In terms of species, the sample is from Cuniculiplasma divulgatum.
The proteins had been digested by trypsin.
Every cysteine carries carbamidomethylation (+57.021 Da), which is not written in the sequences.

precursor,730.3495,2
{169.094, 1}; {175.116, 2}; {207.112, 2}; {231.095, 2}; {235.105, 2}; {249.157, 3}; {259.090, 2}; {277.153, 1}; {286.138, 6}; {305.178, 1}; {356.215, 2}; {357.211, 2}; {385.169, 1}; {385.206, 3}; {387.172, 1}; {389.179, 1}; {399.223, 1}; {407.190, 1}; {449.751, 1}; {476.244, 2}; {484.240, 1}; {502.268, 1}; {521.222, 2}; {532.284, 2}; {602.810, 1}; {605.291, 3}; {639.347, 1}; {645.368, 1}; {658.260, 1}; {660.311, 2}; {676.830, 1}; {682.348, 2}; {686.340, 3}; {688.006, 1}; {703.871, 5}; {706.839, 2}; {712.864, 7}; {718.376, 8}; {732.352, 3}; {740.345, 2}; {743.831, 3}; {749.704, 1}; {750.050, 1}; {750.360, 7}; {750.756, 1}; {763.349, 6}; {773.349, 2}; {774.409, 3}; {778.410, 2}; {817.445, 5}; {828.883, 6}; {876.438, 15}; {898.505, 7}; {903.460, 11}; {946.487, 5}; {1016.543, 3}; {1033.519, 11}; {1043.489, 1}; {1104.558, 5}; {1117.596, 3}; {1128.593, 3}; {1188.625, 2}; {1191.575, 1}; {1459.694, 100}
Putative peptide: EEPASEVLEDVSR
Confidence in the match: 99%
Runners-up: none in contention
PTMs: none
Elemental formula: C60H98N16O26
Monoisotopic mass: 1458.6838 Da
Error: +0.4 ppm
Explained intensity: 49%
Cleavages seen: 8 of 12
Protein match: CDC48 family ATPase of the AAA+ class (CPM_1373, A0A1N5VHI1)
Protein positions: 176-188
Peaks accounted for: y(4) (476.244); y(5) +E (605.291); y(6) +L (718.376); y(7) +V (817.445); y(8) +E (946.487); y(9) +S (1033.519); y(10) +A (1104.558); b(2) +EE (259.090); a(2) (231.095); precursor (1459.694)